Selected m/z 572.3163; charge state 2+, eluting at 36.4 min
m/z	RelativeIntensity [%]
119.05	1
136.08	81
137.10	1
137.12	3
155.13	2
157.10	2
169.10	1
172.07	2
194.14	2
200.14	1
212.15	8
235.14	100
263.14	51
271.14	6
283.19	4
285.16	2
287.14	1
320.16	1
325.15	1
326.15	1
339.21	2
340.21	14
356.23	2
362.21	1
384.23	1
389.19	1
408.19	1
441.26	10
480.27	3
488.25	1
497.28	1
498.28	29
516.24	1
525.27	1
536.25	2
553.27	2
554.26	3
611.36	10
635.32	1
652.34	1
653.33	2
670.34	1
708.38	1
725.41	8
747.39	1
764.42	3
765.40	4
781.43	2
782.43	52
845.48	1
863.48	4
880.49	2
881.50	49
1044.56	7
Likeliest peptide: VYVGNLGTGAGK[+8.0142]
Confidence in the match: 99%
Other possibilities: n/a
Modified residues: a heavy SILAC label on K12
Molecular formula: C44[13C]6H82N12[15N]2O16
Calculated mass: 1142.6175 Da
Species: Homo sapiens
Residues whose order the peaks leave open: none
Peak annotations: 136.08 -> imm. Y | 137.12 -> y1-H2O | 155.13 -> y1 | 157.10 -> int VG | 172.07 -> int GN | 194.14 -> y2-H2O | 212.15 -> y2 | 235.14 -> a2 | 263.14 -> b2 | 271.14 -> int VGN | 283.19 -> y3 | 285.16 -> int GNL | 287.14 -> int GTGA | 320.16 -> int YVG | 340.21 -> y4 | 362.21 -> b3 | 384.23 -> int VGNL | 441.26 -> y5 | 480.27 -> y6-H2O | 498.28 -> y6 | 516.24 -> b5-NH3 | 611.36 -> y7 | 708.38 -> y8-NH3 | 725.41 -> y8 | 764.42 -> y9-H2O | 765.40 -> y9-NH3 | 782.43 -> y9 | 863.48 -> y10-H2O | 881.50 -> y10 | 1044.56 -> y11

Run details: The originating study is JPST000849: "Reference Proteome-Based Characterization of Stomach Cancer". This sample is of Homo sapiens origin. Gastric cancer cell lysates mixed with a heavy SILAC-labelled reference proteome, digested, peptides fractionated, and fractions analysed by LC-MS/MS on a Q Exactive. The sample: strain: MKN-74; material: cells; health: stomach cancer; fraction: fraction 7. Proteins were subjected to digestion with trypsin. Instrument used: Q Exactive. Fragmentation used: HCD.